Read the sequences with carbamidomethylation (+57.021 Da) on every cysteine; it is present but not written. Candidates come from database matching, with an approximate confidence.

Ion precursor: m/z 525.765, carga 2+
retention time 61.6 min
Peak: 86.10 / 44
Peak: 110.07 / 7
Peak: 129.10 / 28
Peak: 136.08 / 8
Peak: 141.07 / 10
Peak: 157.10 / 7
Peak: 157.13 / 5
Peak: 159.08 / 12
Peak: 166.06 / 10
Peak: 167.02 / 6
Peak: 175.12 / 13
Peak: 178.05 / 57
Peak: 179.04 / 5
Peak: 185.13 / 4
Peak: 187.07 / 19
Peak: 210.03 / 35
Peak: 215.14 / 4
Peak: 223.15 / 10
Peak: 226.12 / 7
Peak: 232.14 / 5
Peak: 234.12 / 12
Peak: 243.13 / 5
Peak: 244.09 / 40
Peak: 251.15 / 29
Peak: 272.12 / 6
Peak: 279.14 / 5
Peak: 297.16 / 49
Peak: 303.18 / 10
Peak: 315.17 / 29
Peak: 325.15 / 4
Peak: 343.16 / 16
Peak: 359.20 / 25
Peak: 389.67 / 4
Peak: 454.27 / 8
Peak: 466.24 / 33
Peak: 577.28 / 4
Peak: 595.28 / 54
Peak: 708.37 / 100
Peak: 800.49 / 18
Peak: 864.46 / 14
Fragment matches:
175.12 y1
232.14 y2
303.18 y3
466.24 y4
595.28 y5
708.37 y6
864.46 y8
187.07 b2
244.09 b3
343.16 b4
577.28 y5-H2O
325.15 b4-H2O
159.08 a2
315.17 a4
129.10 internal GV-CO
157.10 internal GV
215.14 internal IE-CO
243.13 internal IE
272.12 internal DGV
86.10 immonium L/I
136.08 immonium Y
Top candidate: ADGVIEYAGR
Confidence: confident, 99%
Modified residues: none; Molecular formula: C45H71N13O16; Theoretical neutral mass: 1049.5142 Da; Share of listed intensity explained: 60%; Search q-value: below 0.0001; From protein: Probable non-ribosomal peptide synthetase (PA2402, Q9I179); Organism: Pseudomonas aeruginosa; Measured neutral mass: 1049.515 Da; Order not fixed by the main ion series: A1-D2

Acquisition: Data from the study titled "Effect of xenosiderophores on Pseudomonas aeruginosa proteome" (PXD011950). The origin of the sample is Pseudomonas aeruginosa PAO1. Recorded for this sample: strain: PAO1; material: cell lysate; medium: iron-starvation medium. Proteolytic enzyme: trypsin. Instrument | Q Exactive.